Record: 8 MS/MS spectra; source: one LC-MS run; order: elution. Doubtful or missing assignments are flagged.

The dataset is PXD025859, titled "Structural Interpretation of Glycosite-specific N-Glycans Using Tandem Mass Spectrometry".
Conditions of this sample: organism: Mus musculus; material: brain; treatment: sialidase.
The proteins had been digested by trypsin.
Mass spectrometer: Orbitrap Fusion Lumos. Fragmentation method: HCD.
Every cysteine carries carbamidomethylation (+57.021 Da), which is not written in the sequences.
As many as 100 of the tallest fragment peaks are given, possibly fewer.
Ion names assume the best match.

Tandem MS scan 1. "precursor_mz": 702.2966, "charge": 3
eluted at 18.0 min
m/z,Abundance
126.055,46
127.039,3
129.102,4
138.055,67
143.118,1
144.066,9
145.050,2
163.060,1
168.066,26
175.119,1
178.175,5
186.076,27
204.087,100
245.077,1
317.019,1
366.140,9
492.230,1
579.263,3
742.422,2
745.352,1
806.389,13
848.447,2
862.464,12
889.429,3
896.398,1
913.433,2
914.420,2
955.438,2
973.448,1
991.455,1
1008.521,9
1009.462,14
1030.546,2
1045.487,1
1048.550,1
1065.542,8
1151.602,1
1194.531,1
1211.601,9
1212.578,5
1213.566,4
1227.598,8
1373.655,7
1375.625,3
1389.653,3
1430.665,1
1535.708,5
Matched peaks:
ion	m/z
y4	492.23
y5 +S	579.26
y1-18	129.10
oxonium HexNAc fragment	138.06
oxonium HexNAc fragment	144.07
oxonium HexNAc-2H2O	168.07
oxonium HexNAc-H2O	186.08
oxonium HexNAc	204.09
oxonium HexHexNAc	366.14
Y0	806.39
Y1	1009.46
Proposed sequence: N[+1298.4760]ISSEEK
Reliability: 90%
Runners-up: nothing close
Calculated mass: 2103.8577 Da; Bond coverage: 2 of 6; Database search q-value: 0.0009; Order not fixed by the main ion series: N1-I2, S4-K7

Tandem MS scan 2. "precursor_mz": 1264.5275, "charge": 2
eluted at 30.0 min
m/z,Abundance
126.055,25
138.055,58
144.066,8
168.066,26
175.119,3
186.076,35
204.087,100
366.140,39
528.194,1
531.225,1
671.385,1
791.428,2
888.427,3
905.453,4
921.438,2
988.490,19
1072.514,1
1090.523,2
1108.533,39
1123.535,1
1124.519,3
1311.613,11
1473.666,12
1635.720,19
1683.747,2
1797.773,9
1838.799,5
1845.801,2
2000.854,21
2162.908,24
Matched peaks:
ion	m/z
y1 +R	175.12
b5	531.23
oxonium HexNAc fragment	138.06
oxonium HexNAc fragment	144.07
oxonium HexNAc-2H2O	168.07
oxonium HexNAc-H2O	186.08
oxonium HexNAc	204.09
oxonium HexHexNAc	366.14
oxonium Hex2HexNAc	528.19
Y0	905.45
Y1	1108.53
Y2	1311.61
Y3	1473.67
Y4	1635.72
Y5	1797.77
Proposed sequence: AMDN[+1622.5816]VTVR
Reliability: 90%
Runners-up: nothing close
Calculated mass: 2527.0253 Da; Bond coverage: 2 of 7; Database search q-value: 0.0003; Order not fixed by the main ion series: A1-V5, T6-V7

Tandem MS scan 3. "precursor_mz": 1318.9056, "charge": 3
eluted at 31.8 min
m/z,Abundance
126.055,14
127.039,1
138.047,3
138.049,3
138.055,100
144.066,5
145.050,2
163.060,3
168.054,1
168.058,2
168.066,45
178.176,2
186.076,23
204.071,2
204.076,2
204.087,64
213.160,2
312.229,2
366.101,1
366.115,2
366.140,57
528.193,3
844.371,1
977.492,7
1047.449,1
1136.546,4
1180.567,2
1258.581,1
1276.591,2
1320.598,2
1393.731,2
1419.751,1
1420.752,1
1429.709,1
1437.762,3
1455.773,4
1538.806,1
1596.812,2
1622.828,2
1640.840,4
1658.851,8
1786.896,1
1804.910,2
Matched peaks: no assignments
Proposed sequence: no reliable match

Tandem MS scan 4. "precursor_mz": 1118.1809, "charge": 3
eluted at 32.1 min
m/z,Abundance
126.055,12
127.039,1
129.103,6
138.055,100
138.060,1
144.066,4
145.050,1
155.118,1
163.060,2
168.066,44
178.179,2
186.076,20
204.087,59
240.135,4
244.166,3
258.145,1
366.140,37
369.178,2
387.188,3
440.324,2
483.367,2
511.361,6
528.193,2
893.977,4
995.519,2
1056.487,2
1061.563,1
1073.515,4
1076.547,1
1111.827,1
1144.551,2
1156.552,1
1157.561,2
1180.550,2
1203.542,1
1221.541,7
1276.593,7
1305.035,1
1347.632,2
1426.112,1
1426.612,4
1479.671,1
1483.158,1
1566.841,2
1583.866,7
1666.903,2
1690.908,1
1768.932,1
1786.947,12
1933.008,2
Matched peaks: no assignments
Proposed sequence: no peptide assigned

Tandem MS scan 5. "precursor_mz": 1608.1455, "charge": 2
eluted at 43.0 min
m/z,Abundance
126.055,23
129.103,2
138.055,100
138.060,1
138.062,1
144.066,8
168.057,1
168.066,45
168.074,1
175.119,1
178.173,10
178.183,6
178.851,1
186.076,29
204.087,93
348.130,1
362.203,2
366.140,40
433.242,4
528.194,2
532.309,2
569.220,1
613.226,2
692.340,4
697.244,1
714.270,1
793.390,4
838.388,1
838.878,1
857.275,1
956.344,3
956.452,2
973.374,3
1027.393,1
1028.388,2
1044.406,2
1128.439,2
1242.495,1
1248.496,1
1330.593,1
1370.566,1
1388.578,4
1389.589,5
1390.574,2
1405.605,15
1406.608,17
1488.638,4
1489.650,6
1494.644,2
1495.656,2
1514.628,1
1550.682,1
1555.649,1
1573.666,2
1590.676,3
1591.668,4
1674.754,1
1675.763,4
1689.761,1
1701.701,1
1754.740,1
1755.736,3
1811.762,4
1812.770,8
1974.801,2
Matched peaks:
ion	m/z
y3 +TNK	362.20
y4 +A	433.24
y5 +V	532.31
y6 +C	692.34
y7 +T	793.39
y8 +Y	956.45
b5	613.23
b6 +T	714.27
b8 +CV	973.37
b9 +A	1044.41
y1-18	129.10
b6-17	697.24
b7-17	857.28
b8-17	956.34
b9-17	1027.39
b10-17	1128.44
oxonium HexNAc fragment	138.06
oxonium HexNAc fragment	144.07
oxonium HexNAc-2H2O	168.07
oxonium HexNAc-H2O	186.08
oxonium HexNAc	204.09
oxonium HexHexNAc	366.14
oxonium Hex2HexNAc	528.19
Y0	1405.61
Y1+Fuc	1754.74
Y2	1811.76
b9-17 M+1	1028.39
Y0 M+1	1406.61
Y2 M+1	1812.77
Proposed sequence: DYGN[+1809.6661]YTCVATNK
Reliability: 90%
Runners-up: nothing close
Calculated mass: 3214.2640 Da; Bond coverage: 6 of 11; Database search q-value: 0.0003; Order not fixed by the main ion series: D1-N4, T10-K12

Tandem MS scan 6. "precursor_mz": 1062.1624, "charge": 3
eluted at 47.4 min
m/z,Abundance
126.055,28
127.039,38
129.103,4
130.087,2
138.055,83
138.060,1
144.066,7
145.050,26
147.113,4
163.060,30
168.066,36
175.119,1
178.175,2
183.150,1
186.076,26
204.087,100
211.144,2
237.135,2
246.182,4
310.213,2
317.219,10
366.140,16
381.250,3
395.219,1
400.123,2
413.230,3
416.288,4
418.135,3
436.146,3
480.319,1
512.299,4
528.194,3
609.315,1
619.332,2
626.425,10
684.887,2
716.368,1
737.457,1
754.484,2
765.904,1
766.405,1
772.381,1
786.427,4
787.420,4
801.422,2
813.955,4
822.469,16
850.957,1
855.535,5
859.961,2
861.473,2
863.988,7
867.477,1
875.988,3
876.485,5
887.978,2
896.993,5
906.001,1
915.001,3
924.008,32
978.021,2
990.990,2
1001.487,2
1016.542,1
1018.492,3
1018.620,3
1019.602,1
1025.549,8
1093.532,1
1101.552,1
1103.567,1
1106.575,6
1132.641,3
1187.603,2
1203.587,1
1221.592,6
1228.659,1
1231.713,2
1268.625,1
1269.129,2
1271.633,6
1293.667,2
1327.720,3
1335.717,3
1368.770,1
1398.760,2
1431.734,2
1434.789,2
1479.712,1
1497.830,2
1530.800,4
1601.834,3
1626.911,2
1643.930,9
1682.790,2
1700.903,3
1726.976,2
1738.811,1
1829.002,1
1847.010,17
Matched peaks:
ion	m/z
y1 +K	147.11
y2 +V	246.18
y3 +A	317.22
y4 +V	416.29
y6 +PL	626.43
y7 +Q	754.48
y8 +T	855.54
y10 +NY	1132.64
y11 +V	1231.71
y12 +H	1368.77
y12^2+	684.89
b3 +KFH	413.23
b4 +V	512.30
b10	1228.66
b11 +V	1327.72
b12 +A	1398.76
b13 +V	1497.83
y1-18	129.10
y1-17	130.09
y7-17	737.46
b3-18	395.22
b5-17	609.32
b6-17	772.38
b8-17	1001.49
oxonium HexNAc fragment	138.06
oxonium HexNAc fragment	144.07
oxonium HexNAc-2H2O	168.07
oxonium HexNAc-H2O	186.08
oxonium HexNAc	204.09
oxonium HexHexNAc	366.14
oxonium Hex2HexNAc	528.19
Y0^2+	822.47
Y1^2+	924.01
Y2^2+	1025.55
Y3^2+	1106.58
Y4^2+	1187.60
Y5^2+	1268.63
Y0	1643.93
Y1	1847.01
PL-28 internal	183.15
PL internal	211.14
HV internal	237.14
PLV internal	310.21
PLVA internal	381.25
PLVAV internal	480.32
Y5^2+ M+1	1269.13
Proposed sequence: KFHVN[+1540.5285]YTQPLVAVK
Reliability: 90%
Runners-up: nothing close
Calculated mass: 3183.4480 Da; Bond coverage: 10 of 13; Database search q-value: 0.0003; Order not fixed by the main ion series: K1-F2, N5-Y6, P9-L10

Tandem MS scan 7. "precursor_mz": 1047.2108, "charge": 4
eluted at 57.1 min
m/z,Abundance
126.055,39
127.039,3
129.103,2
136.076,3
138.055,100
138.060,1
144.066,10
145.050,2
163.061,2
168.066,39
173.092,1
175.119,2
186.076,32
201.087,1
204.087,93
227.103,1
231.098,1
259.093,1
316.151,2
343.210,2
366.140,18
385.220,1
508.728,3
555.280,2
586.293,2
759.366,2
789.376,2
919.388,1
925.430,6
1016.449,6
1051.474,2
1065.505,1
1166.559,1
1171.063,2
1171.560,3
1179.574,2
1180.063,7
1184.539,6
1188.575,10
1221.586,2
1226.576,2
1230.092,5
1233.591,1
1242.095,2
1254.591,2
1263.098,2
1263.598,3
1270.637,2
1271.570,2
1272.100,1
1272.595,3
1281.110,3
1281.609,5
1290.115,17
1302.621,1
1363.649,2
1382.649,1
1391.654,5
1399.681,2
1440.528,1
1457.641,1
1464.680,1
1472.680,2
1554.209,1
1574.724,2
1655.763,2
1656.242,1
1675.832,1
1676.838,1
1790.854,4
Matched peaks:
ion	m/z
y3 +HTK	385.22
y5 +SN	586.29
b4	555.28
b8	925.43
b10 +FV	1171.56
b11 +V	1270.64
b12 +E	1399.68
b14 +YI	1675.83
b15 +D	1790.85
y1-18	129.10
b12-17	1382.65
oxonium HexNAc fragment	138.06
oxonium HexNAc fragment	144.07
oxonium HexNAc-2H2O	168.07
oxonium HexNAc-H2O	186.08
oxonium HexNAc	204.09
oxonium HexHexNAc	366.14
Y1^2+	1290.12
Y2^2+	1391.65
Y2+Fuc^2+	1464.68
Y3^2+	1472.68
IDS internal	316.15
Y immonium	136.08
b14 M+1	1676.84
Proposed sequence: HNFRPGTDFVVEYIDSNHTK with an N-glycan of about 1810 Da, composition not settled
Reliability: 90%
Runners-up: nothing close

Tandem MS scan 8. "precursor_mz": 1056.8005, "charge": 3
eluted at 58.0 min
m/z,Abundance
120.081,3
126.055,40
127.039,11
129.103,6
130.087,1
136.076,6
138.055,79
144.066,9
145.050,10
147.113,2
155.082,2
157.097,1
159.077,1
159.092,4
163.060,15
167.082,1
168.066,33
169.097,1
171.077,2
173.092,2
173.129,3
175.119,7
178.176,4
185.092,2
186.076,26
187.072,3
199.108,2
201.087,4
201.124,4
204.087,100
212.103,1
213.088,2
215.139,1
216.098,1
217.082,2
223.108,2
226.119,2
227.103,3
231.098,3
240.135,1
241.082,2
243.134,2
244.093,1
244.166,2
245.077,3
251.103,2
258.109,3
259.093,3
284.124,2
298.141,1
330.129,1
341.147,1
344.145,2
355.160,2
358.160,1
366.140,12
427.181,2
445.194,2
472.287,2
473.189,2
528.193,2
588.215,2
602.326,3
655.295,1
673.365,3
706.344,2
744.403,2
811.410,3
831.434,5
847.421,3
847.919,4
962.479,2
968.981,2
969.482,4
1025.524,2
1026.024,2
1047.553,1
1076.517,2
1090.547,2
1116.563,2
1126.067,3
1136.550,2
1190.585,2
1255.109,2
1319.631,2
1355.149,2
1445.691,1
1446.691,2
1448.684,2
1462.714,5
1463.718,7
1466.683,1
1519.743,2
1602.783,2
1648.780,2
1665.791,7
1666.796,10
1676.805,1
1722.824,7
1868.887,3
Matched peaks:
ion	m/z
y1 +K	147.11
y5	602.33
y6 +A	673.37
y7 +A	744.40
y8 +S	831.43
y9 +M	962.48
y10 +N	1076.52
b2 +SL	201.12
y1-18	129.10
y1-17	130.09
a2	173.13
oxonium HexNAc fragment	138.06
oxonium HexNAc fragment	144.07
oxonium HexNAc-2H2O	168.07
oxonium HexNAc-H2O	186.08
oxonium HexNAc	204.09
oxonium HexHexNAc	366.14
oxonium Hex2HexNAc	528.19
Y0	1462.71
Y1	1665.79
Y2	1868.89
SA internal	159.08
W immonium	159.09
Y0 M+1	1463.72
Y1 M+1	1666.80
Proposed sequence: SLWNMSAANNNIK with an N-glycan of about 1705 Da, composition not settled, taking the precursor as the M+1 isotope peak
Reliability: 90%
Runners-up: nothing close